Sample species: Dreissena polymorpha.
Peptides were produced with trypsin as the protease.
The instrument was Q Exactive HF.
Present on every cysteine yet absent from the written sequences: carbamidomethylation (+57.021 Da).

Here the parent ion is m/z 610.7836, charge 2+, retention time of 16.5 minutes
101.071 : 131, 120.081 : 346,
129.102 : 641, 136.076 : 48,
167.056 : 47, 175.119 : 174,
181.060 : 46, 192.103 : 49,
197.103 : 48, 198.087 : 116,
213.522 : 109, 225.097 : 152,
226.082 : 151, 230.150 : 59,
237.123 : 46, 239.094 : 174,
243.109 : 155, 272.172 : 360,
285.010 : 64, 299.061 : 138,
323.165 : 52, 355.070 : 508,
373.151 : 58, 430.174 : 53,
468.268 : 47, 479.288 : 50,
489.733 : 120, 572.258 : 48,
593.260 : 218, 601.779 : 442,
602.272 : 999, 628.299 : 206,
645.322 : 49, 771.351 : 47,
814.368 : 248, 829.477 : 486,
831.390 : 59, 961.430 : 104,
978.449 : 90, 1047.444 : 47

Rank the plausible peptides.
QNFGECGRPR
Assignment confidence: 99%

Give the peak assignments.
175.119 → y1
272.172 → y2
645.322 → y5
323.165 → y5^2
831.390 → y7
978.449 → y8
489.733 → y8^2
243.109 → b2
468.268 → y4-NH3
628.299 → y5-NH3
814.368 → y7-NH3
961.430 → y8-NH3
225.097 → b2-H2O
226.082 → b2-NH3
373.151 → b3-NH3
430.174 → b4-NH3
101.071 → a1
601.779 → parent-H2O^2
602.272 → parent-NH3^2
120.081 → imm(F)